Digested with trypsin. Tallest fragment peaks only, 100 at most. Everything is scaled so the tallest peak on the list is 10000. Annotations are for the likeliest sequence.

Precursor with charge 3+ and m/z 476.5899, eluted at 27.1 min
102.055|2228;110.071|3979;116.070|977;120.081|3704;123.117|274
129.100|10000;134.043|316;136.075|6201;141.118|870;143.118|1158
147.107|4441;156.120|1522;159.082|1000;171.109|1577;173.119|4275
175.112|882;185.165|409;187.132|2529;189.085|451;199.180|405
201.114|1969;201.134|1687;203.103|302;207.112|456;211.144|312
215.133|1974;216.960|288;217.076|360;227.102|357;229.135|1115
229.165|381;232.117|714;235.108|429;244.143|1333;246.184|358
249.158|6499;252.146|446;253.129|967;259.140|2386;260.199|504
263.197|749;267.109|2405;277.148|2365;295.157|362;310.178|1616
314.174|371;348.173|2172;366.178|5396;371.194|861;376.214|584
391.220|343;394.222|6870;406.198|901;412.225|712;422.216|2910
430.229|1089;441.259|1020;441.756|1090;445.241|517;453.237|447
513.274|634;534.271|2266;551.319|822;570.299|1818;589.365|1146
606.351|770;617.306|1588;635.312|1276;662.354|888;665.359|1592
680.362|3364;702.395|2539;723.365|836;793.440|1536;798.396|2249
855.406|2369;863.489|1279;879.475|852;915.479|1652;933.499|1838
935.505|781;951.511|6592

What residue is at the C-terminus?
Lysine, K.

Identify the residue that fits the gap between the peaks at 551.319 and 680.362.
The step is 129.043; glutamate (E) has residue mass 129.043 and matches it.

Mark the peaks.
310.178: y2 +YK, 551.319: y4 +QL, 680.362: y5 +E, 793.440: y6 +L, 267.109: b2 +HE, 366.178: b3 +V, 232.117: b4^2 +P, 534.271: b5 +A, 635.312: b6 +T, 662.354: y5-H2O, 348.173: b3-H2O, 617.306: b6-H2O, 371.194: LEQ internal, 102.055: immonium E, 110.071: immonium H, 136.075: immonium Y

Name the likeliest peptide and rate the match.
HEVPATLEQLYK
Confidence: high

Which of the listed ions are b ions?
b2, b3, b4, b5 and b6.

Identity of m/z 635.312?
It is b6 at m/z 635.312: the first 6 residues (HEVPAT), charge 1+.